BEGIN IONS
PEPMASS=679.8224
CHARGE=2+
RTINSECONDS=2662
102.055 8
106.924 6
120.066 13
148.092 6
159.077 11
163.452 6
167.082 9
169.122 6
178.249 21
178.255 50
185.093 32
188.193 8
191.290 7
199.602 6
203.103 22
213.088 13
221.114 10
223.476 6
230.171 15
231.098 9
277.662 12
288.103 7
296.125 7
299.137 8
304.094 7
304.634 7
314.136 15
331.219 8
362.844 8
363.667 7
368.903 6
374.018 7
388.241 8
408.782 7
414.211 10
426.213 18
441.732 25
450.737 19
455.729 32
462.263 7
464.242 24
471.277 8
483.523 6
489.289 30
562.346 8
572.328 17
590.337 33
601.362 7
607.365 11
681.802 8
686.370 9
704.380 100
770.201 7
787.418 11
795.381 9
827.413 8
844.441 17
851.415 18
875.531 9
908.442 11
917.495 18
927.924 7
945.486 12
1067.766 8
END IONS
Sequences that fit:
* [TMT6plex]-TGTTNM[Oxidation]GTETT (confidence 99%)
PTMs: a TMT 6/10/11-plex tag on the N-terminus and oxidation on M6
Molecular formula: C50[13C]4H92N13[15N]O24S
Calculated monoisotopic mass: 1357.6234 Da
Precursor error: +5.0 ppm
Share of listed intensity explained: 41%
Bonds covered: 9 of 10
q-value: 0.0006
Taxon: Desulfitobacterium hafniense
Specificity: one end was not made by the enzyme
Stretches of unproven order: T8-E9
Fragment annotation: b5 at 704.38 | b4 at 590.34 | b3 at 489.29 | y2-H2O at 203.10 | b6 at 851.42 | b4-H2O at 572.33 | b7-CH4SO at 844.44 | whole tag at 230.17 | y1 at 120.07 | b8-CH4SO at 945.49 | b6-CH4SO at 787.42 | b7 at 908.44 | y2 at 221.11 | b5-H2O at 686.37 | a4 at 562.35 | b2 at 388.24 | y1-H2O at 102.06 | b3-H2O at 471.28 | b1 at 331.22

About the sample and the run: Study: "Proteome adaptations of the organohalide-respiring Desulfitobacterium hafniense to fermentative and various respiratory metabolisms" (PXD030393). Sample source (organism): Desulfitobacterium hafniense DCB-2. Experimental condition: strain: DCB-2; material: cells; extract: OFF-Gel peptide fraction; fraction: 01. The proteins had been digested by trypsin. MS instrument: Orbitrap Fusion Lumos | fragmentation: HCD.